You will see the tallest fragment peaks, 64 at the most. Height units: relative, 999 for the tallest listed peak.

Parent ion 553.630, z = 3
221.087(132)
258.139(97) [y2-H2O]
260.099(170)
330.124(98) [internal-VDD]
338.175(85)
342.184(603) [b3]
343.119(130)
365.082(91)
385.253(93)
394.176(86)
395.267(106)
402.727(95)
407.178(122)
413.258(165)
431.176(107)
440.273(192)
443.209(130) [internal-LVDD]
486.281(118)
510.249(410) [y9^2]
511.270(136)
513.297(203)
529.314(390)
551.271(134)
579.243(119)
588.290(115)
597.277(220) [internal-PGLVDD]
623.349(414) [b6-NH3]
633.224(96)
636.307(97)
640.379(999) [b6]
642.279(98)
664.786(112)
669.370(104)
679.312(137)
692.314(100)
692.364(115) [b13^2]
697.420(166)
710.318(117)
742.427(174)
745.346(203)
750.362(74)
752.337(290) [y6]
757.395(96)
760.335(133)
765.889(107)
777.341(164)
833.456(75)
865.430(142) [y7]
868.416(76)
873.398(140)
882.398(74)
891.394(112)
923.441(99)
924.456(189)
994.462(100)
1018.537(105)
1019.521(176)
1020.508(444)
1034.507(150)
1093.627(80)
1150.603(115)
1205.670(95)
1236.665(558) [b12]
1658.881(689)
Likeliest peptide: RANVAKPGLVDDFEK
Certainty: uncertain

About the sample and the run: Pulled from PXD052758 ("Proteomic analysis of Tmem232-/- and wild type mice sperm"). The sample was taken from Mus musculus. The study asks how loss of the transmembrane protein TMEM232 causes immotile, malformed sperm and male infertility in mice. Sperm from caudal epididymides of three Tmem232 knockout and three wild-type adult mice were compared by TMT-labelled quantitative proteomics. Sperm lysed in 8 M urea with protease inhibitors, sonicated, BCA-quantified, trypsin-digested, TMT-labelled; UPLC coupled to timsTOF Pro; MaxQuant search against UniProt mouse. Experimental condition: material: sperm from caudal epididymis; time: 8 weeks old; multiplexed genotypes: Tmem232 knockout and wild type. Digestion was done with trypsin. Instrument = timsTOF Pro. Processing: isotope clusters collapsed and converted to charge 1; other peaks left as measured.